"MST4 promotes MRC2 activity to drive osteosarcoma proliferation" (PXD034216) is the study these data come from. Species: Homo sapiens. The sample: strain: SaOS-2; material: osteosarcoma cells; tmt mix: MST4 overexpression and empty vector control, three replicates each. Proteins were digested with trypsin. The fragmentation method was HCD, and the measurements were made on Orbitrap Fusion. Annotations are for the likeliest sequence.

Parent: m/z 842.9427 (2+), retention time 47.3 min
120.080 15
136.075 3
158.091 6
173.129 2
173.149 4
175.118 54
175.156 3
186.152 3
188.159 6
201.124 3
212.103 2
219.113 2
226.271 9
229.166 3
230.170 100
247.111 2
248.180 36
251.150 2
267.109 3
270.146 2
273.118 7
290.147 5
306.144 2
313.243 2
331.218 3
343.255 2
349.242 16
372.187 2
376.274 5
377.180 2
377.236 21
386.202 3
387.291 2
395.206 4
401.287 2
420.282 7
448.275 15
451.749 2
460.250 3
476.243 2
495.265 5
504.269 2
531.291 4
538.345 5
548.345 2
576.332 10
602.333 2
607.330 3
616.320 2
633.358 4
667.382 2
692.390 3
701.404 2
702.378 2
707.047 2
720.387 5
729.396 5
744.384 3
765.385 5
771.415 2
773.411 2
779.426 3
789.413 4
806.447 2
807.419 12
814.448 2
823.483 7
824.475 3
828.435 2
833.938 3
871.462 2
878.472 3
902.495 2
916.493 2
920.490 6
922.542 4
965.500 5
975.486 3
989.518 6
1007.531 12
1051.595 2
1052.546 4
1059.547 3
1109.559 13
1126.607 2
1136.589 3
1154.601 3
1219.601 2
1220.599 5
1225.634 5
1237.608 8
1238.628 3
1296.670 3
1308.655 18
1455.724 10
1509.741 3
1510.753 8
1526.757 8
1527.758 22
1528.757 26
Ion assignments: [(175.118, "y1 +R"), (290.147, "y2 +D"), (460.250, "y4 +AV"), (531.291, "y5 +A"), (765.385, "y7 +SF"), (878.472, "y8 +L"), (965.500, "y9 +S"), (1052.546, "y10 +S"), (1109.559, "y11 +G"), (1237.608, "y12 +Q"), (1308.655, "y13 +A"), (377.236, "b1 +[TMT6plex]-F"), (448.275, "b2 +A"), (576.332, "b3 +Q"), (633.358, "b4 +G"), (720.387, "b5 +S"), (807.419, "b6 +S"), (920.490, "b7 +L"), (1007.531, "b8 +S"), (1154.601, "b9 +F"), (1225.634, "b10 +A"), (1296.670, "b11 +A"), (1510.753, "b13 +VD"), (158.091, "y1-NH3"), (273.118, "y2-NH3"), (372.187, "y3-NH3"), (1219.601, "y12-H2O"), (1220.599, "y12-NH3"), (616.320, "b4-NH3"), (702.378, "b5-H2O"), (789.413, "b6-H2O"), (902.495, "b7-H2O"), (989.518, "b8-H2O"), (1136.589, "b9-H2O"), (349.242, "a1"), (420.282, "a2"), (548.345, "a3"), (692.390, "a5"), (779.426, "a6"), (1126.607, "a9"), (833.938, "precursor-H2O(2+)"), (173.129, "internal-SL-CO"), (201.124, "internal-SL"), (219.113, "internal-FA"), (306.144, "internal-SFA"), (377.180, "internal-SFAA"), (120.080, "imm. F"), (230.170, "intact tag")]
Hits:
1. [TMT6plex]-FAQGSSLSFAAVDR (confidence 99%)
Intensity explained: 64%
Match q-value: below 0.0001
Neutral mass: 1683.871 Da